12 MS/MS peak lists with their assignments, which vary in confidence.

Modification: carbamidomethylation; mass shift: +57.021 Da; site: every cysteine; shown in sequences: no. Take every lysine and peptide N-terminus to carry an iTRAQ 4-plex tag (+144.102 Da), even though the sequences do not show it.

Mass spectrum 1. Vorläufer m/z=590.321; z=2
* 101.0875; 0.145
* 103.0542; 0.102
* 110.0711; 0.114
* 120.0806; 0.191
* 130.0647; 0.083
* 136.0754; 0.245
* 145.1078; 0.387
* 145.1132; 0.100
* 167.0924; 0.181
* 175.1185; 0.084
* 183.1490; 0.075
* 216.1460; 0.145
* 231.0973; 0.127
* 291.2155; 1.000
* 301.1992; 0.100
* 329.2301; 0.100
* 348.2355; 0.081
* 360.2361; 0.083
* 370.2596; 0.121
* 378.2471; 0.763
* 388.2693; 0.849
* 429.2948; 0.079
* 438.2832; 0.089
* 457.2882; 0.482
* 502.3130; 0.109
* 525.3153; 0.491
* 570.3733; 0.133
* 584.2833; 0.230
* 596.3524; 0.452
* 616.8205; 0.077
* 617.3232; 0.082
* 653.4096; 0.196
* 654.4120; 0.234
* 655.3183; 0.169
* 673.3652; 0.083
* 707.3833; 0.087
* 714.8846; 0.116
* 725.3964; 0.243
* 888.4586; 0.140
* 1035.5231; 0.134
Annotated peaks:
291.2155	y1 +K
378.2471	y2 +S
525.3153	y3 +F
596.3524	y4 +A
725.3964	y5 +E
888.4586	y6 +Y
584.2833	b3 +FYE
655.3183	b4 +A
360.2361	y2-18
707.3833	y5-18
120.0806	F immonium
136.0754	Y immonium
145.1078	whole tag
Top candidate: FYEAFSK (prob. 99%)
Monoisotopic mass: 1178.6215 Da
Share of listed intensity explained: 51%
Bonds covered: 6 of 6
Protein's organism: Homo sapiens

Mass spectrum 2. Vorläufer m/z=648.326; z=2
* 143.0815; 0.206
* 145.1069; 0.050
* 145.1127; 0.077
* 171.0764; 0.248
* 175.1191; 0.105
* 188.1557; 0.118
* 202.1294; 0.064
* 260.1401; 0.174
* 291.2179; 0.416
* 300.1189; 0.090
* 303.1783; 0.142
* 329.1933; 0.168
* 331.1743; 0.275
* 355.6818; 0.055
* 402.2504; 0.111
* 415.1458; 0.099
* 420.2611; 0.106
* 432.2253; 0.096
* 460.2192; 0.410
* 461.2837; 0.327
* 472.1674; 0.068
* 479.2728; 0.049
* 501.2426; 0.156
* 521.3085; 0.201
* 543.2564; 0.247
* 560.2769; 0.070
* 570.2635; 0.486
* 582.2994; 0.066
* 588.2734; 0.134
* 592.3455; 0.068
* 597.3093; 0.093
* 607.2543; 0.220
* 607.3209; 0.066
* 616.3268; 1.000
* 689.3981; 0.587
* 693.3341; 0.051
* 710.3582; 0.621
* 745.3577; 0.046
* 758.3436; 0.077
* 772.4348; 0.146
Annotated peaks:
291.2179	y1 +K
420.2611	y2 +E
521.3085	y3 +T
592.3455	y4 +A
689.3981	y5 +P
260.1401	b1 +D
331.1743	b2 +A
460.2192	b3 +E
607.2543	b4 +M(ox)
402.2504	y2-18
772.4348	y6-64
543.2564	b4-64
303.1783	a2
432.2253	a3
616.3268	precursor-64(2+)
Top candidate: DAEM(ox)PATEK (prob. 99%)
Monoisotopic mass: 1294.6319 Da
Share of listed intensity explained: 54%
Bonds covered: 8 of 8
Protein's organism: Homo sapiens

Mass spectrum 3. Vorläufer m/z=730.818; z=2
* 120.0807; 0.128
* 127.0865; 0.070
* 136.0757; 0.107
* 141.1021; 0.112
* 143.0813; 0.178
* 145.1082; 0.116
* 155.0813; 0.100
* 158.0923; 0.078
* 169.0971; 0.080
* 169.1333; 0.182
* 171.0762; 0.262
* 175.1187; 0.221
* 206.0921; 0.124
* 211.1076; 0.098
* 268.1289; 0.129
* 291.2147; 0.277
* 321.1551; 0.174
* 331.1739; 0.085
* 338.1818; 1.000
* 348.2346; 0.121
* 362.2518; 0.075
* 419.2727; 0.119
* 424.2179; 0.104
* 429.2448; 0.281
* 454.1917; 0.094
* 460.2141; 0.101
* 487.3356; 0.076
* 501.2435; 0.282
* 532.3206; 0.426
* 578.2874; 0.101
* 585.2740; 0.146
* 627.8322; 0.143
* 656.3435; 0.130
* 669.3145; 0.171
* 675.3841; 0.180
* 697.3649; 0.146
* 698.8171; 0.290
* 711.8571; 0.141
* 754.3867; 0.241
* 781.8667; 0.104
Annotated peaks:
175.1187	y1 +R
338.1818	y2 +Y
158.0923	y1-17
321.1551	y2-17
698.8171	precursor-64(2+)
136.0757	Y immonium
145.1082	whole tag
Top candidate: NMQDM(ox)VEDYR (prob. 30%); alternatively NM(ox)QDMVEDYR (prob. 30%)
Positional isomers that this scan does not fully resolve.

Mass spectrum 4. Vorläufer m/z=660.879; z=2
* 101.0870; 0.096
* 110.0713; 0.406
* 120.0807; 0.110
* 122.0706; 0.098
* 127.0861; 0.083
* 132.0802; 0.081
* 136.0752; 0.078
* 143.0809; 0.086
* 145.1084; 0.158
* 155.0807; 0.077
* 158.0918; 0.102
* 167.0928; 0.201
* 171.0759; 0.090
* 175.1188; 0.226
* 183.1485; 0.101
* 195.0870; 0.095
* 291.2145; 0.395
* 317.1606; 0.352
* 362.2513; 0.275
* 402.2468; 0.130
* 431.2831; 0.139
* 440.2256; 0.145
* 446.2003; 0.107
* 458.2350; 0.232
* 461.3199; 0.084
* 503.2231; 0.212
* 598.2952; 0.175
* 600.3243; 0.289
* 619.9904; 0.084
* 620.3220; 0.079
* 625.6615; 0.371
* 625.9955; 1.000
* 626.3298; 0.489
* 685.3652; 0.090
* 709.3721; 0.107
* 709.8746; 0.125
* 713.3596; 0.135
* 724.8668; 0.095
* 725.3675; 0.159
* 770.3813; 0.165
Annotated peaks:
291.2145	y1 +K
362.2513	y2 +A
461.3199	y3 +V
110.0713	H immonium
120.0807	F immonium
145.1084	whole tag
Top candidate: HGTVSSFVAK (prob. 99%)
Monoisotopic mass: 1319.7441 Da
Share of listed intensity explained: 19%
Bonds covered: 3 of 9
Protein's organism: Homo sapiens

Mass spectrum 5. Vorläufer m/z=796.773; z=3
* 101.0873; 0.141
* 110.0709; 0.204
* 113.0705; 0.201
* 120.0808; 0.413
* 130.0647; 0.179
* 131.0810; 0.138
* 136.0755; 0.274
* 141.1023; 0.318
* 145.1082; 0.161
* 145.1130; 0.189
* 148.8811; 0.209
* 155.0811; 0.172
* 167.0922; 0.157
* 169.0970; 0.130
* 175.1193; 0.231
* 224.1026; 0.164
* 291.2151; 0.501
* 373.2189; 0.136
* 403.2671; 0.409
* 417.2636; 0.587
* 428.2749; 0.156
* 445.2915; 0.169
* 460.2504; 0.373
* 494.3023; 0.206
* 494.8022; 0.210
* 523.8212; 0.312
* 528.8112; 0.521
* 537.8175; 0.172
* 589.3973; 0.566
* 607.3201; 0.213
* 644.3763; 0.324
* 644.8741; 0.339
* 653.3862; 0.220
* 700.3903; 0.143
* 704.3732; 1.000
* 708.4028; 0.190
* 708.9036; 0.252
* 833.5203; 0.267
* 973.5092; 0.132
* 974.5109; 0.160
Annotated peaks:
175.1193	y1 +R
373.2189	y3 +PT
460.2504	y4 +S
607.3201	y5 +F
704.3732	y6 +P
973.5092	y9 +PAT
589.3973	b3 +TAK
833.5203	b5 +PF
417.2636	b5(2+)
494.3023	b7(2+) +PG
537.8175	b8(2+) +S
644.3763	b10(2+) +VN
708.4028	b11(2+) +Q
528.8112	b8-18(2+)
141.1023	internal PA-28
155.0811	internal PG
169.0970	internal PA
120.0808	F immonium
494.8022	b7(2+) 13C
644.8741	b10(2+) 13C
708.9036	b11(2+) 13C
974.5109	y9 13C
Top candidate: TAKPFPGSVNQPATPFSPTR (prob. 90%)
Monoisotopic mass: 2387.2841 Da
Share of listed intensity explained: 64%
Bonds covered: 11 of 19
Protein's organism: Homo sapiens

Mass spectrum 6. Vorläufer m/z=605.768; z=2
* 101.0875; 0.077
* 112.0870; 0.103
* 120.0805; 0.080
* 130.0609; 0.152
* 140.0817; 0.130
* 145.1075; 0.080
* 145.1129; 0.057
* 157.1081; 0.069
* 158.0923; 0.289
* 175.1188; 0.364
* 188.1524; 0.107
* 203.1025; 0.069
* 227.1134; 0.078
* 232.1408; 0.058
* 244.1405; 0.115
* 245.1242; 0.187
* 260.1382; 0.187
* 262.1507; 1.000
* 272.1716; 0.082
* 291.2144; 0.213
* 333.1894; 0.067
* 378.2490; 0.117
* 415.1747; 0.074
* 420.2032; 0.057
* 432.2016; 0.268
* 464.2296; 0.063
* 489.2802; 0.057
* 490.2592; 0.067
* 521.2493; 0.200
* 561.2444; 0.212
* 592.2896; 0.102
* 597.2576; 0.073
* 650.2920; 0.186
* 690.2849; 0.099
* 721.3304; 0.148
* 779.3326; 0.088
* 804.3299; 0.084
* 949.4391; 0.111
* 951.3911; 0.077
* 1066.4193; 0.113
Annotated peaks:
175.1188	y1 +R
272.1716	y2 +P
432.2016	y3 +C
561.2444	y4 +E
690.2849	y5 +E
804.3299	y6 +N
951.3911	y7 +F
260.1382	b1 +D
521.2493	b3 +FN
650.2920	b4 +E
779.3326	b5 +E
157.1081	y1-18
158.0923	y1-17
415.1747	y3-17
232.1408	a1
597.2576	precursor-17(2+)
112.0870	R-17 immonium
120.0805	F immonium
145.1075	whole tag
Top candidate: DFNEECPR (prob. 99%)
Monoisotopic mass: 1209.5206 Da
Share of listed intensity explained: 46%
Bonds covered: 7 of 7
Protein's organism: Homo sapiens

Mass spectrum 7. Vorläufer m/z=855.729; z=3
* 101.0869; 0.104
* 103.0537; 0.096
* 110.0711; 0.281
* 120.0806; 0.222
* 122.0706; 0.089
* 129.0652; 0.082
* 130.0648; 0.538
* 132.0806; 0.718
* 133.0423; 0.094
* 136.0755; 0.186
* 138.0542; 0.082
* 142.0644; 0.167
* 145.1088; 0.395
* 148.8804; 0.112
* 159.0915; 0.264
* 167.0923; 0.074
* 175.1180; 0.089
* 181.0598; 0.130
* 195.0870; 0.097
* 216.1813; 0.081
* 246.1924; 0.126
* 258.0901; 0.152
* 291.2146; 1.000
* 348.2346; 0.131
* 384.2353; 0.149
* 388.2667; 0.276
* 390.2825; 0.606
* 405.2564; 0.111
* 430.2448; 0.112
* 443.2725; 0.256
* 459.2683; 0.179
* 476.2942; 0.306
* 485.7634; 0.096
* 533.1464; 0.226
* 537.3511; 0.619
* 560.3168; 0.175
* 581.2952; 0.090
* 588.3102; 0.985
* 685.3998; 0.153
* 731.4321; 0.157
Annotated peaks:
291.2146	y1 +K
390.2825	y2 +V
537.3511	y3 +F
731.4321	y5 +GH
430.2448	y7(2+) +GA
459.2683	b4
588.3102	b5 +E
485.7634	y8-18(2+)
384.2353	b3-18
216.1813	a1
560.3168	a5
129.0652	internal GA
167.0923	internal GH-28
195.0870	internal GH
258.0901	internal PC
533.1464	internal PCCD
110.0711	H immonium
120.0806	F immonium
133.0423	C(cam) immonium
159.0915	W immonium
145.1088	whole tag
Top candidate: VGTGEPCCDWVGDEGAGHFVK (prob. 90%)
Monoisotopic mass: 2564.1668 Da
Share of listed intensity explained: 62%
Bonds covered: 7 of 20
Protein's organism: Homo sapiens

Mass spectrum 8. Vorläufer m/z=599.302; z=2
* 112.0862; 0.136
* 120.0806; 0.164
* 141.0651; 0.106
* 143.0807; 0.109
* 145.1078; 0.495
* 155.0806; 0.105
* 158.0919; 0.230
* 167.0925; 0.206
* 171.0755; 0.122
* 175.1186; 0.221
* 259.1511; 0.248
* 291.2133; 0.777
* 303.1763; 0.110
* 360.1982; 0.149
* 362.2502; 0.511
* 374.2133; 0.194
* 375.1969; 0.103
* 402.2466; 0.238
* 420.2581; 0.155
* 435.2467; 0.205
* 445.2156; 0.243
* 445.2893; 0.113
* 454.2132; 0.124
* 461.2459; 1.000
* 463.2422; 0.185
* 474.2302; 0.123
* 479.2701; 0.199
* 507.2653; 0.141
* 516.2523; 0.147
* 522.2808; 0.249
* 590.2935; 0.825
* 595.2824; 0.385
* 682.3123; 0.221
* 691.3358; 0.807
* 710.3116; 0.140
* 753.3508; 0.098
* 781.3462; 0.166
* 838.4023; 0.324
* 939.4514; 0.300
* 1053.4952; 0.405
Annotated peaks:
175.1186	y1 +R
303.1763	y3 +GA
374.2133	y4 +A
461.2459	y5 +S
590.2935	y6 +E
691.3358	y7 +T
838.4023	y8 +F
939.4514	y9 +T
259.1511	b1 +N
360.1982	b2 +T
507.2653	b3 +F
158.0919	y1-17
479.2701	a3
112.0862	R-17 immonium
120.0806	F immonium
145.1078	whole tag
Top candidate: NTFTESAGAR (prob. 99%)
Monoisotopic mass: 1196.5907 Da
Share of listed intensity explained: 51%
Bonds covered: 8 of 9
Protein's organism: Homo sapiens

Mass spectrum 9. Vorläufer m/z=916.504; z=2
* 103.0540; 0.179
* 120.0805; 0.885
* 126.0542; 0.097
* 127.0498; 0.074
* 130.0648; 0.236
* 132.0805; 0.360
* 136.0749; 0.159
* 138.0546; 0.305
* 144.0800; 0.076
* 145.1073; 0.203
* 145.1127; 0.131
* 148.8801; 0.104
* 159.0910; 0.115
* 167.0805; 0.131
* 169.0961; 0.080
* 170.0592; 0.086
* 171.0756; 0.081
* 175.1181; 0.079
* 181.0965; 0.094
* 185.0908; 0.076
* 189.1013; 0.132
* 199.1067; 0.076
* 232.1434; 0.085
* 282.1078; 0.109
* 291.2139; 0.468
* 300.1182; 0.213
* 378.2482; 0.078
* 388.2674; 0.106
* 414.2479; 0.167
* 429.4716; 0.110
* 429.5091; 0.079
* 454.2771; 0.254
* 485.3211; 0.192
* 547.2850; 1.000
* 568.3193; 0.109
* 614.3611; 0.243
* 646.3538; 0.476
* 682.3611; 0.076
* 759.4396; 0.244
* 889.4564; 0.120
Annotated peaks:
175.1181	y1 +R
889.4564	y8
232.1434	b1 +S
547.2850	b4 +VTD
646.3538	b5 +V
759.4396	b6 +I
414.2479	b3-18
Top candidate: SVTDVIIAPLCTSVGR (prob. 90%)
Monoisotopic mass: 1830.9995 Da
Share of listed intensity explained: 28%
Bonds covered: 6 of 15
Protein's organism: Homo sapiens

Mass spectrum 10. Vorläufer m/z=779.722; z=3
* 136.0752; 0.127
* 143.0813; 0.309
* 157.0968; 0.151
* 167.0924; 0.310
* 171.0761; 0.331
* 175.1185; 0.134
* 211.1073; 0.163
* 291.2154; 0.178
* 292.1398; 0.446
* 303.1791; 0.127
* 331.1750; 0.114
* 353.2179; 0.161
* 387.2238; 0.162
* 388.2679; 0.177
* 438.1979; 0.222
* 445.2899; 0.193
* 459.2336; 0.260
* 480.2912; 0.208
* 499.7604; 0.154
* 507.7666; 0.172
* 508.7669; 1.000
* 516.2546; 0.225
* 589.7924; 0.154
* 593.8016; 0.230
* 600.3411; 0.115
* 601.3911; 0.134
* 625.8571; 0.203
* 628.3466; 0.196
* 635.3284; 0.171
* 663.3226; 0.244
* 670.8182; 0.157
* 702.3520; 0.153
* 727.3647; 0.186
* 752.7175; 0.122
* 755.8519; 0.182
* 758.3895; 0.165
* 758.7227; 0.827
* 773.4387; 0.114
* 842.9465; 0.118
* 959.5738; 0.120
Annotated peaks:
291.2154	y1 +K
388.2679	y2 +P
445.2899	y3 +G
601.3911	y4 +R
773.4387	y6 +GD
387.2238	y6(2+)
628.3466	y12(2+)
331.1750	b2 +GE
459.2336	b3 +Q
516.2546	b4 +G
663.3226	b5 +F
303.1791	a2
635.3284	a5
758.3895	precursor-64(3+)
Top candidate: GEQGFM(ox)GNTGPTGAVGDRGPK (prob. 99%)
Monoisotopic mass: 2336.1423 Da
Share of listed intensity explained: 28%
Bonds covered: 10 of 20
Protein's organism: Homo sapiens

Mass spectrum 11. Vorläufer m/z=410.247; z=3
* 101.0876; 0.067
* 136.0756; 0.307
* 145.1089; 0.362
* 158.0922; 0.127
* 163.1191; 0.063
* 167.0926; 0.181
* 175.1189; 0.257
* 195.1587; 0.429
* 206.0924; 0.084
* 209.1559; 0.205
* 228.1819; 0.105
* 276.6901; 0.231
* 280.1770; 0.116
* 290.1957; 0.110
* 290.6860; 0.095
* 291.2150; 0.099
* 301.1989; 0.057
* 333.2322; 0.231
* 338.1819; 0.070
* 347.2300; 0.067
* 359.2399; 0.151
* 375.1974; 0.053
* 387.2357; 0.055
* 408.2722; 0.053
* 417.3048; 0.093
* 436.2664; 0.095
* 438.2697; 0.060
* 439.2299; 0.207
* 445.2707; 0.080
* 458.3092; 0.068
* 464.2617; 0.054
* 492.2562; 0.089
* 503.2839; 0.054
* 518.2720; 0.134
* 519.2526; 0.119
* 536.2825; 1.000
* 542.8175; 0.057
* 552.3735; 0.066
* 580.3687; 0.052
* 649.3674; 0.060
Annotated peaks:
175.1189	y1 +R
338.1819	y2 +Y
439.2299	y3 +T
536.2825	y4 +P
649.3674	y5 +L
417.3048	b1 +K
209.1559	b1(2+)
580.3687	b2 +Y
290.6860	b2(2+)
347.2300	b3(2+) +L
158.0922	y1-17
518.2720	y4-18
519.2526	y4-17
552.3735	a2
136.0756	Y immonium
145.1089	whole tag
Top candidate: KYLPTYR (prob. 99%)
Monoisotopic mass: 1227.7219 Da
Share of listed intensity explained: 55%
Bonds covered: 6 of 6
Protein's organism: Homo sapiens

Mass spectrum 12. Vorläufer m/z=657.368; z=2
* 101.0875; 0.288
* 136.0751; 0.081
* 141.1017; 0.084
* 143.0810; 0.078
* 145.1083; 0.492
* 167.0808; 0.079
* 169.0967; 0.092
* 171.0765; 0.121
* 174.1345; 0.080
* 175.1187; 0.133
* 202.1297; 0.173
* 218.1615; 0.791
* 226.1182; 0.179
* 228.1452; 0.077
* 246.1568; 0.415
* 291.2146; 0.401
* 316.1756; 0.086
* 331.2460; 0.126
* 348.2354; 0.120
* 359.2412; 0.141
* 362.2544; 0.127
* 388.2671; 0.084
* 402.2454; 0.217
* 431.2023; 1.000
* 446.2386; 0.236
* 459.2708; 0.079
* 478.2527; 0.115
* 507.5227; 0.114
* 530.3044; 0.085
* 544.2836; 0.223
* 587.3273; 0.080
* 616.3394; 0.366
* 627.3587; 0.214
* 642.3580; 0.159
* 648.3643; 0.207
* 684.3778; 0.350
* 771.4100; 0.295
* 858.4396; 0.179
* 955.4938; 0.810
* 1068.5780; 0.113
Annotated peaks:
175.1187	y1 +R
402.2454	y3 +NL
530.3044	y4 +Q
627.3587	y5 +P
684.3778	y6 +G
771.4100	y7 +S
858.4396	y8 +S
955.4938	y9 +P
478.2527	y9(2+)
1068.5780	y10 +L
246.1568	b1 +T
359.2412	b2 +L
218.1615	a1
331.2460	a2
648.3643	precursor-18(2+)
226.1182	internal PQ
145.1083	whole tag
Top candidate: TLPSSGPQNLR (prob. 99%)
Monoisotopic mass: 1312.7221 Da
Share of listed intensity explained: 53%
Bonds covered: 9 of 10
Protein's organism: Homo sapiens

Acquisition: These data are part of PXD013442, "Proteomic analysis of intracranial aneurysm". The sample analysed here came from Homo sapiens. Sample conditions: material: brain vessel tissue; groups in itraq mix: control and three intracranial aneurysm subgroups (pooled). The proteins underwent trypsin digestion. The peptide ions were fragmented by HCD; the mass spectrometer was LTQ Orbitrap.